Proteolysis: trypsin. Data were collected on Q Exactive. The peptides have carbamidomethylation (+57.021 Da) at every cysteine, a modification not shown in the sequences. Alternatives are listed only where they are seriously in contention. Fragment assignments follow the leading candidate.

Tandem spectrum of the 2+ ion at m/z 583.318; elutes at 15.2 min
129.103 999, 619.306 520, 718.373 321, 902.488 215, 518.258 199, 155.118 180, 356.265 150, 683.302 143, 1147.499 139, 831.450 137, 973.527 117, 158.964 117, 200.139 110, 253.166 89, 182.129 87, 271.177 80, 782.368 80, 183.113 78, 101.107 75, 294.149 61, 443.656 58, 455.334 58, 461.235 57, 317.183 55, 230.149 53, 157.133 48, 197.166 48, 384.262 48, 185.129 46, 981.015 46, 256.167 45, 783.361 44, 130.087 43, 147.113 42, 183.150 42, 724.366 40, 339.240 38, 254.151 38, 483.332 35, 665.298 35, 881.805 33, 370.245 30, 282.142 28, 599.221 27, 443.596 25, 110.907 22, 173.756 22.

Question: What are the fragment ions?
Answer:
- a1, 101.107
- y1-H2O, 129.103
- y1-NH3, 130.087
- y1, 147.113
- b2-H2O, 182.129
- b2-NH3, 183.113
- b2, 200.139
- y2-CH4SO, 230.149
- b3-H2O, 253.166
- b3-NH3, 254.151
- int. AAI, 256.167
- b3, 271.177
- y2, 294.149
- y3-CH4SO, 317.183
- a4, 356.265
- b4, 384.262
- a5, 455.334
- y5-CH4SO, 461.235
- b5, 483.332
- y6-CH4SO, 518.258
- y7-CH4SO, 619.306
- y7-H2O, 665.298
- y7, 683.302
- y8-CH4SO, 718.373
- y8, 782.368

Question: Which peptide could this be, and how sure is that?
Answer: KAAIVTGGSSM[Oxidation]K 0.99

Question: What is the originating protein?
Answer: Iron-containing alcohol dehydrogenase (FUT82_07395, A0AAE6IT57, Treponema phagedenis), residues 29 to 40 (shared; other genes: 2).